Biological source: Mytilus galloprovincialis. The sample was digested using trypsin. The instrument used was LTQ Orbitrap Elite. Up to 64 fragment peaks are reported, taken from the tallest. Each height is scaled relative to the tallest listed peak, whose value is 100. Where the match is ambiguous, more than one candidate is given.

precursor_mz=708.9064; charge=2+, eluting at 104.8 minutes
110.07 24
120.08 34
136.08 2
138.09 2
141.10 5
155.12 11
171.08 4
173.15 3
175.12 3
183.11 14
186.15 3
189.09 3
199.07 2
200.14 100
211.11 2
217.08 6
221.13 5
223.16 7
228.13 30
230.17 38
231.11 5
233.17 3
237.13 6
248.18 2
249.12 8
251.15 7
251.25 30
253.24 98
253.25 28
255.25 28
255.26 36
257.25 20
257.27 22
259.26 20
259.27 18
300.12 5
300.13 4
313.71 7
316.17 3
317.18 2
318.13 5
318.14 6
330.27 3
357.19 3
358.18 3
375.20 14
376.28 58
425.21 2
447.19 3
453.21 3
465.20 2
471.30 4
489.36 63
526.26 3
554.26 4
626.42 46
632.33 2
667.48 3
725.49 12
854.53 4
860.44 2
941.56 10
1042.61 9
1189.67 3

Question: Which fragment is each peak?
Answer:
376.28,y1
489.36,y2
626.42,y3
725.49,y4
854.53,y5
941.56,y6
1042.61,y7
228.13,b2
375.20,b3
211.11,b2-NH3
357.19,b3-H2O
358.18,b3-NH3
200.14,a2
171.08,int TS-H2O
189.09,int TS
199.07,int SE-H2O
217.08,int SE
221.13,int FT-CO
223.16,int HL-CO
231.11,int FT-H2O
237.13,int VH
249.12,int FT
251.15,int HL
300.12,int TSE-H2O
318.13,int TSE
453.21,int SEVH
465.20,int FTSE
110.07,imm H
120.08,imm F
230.17,cleaved tag

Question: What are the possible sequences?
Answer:
  NLFTSEVHLK(+229.16) [99%]

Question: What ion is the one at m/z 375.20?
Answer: Peak m/z 375.20 -> b3: the first 3 residues (NLF), charge 1+.

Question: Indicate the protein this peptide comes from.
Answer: VWFD domain-containing protein (MGAL_10B042482, A0A8B6HNU7), residues 98 to 107.

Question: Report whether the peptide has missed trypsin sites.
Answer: None were missed.

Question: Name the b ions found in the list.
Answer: b2 and b3.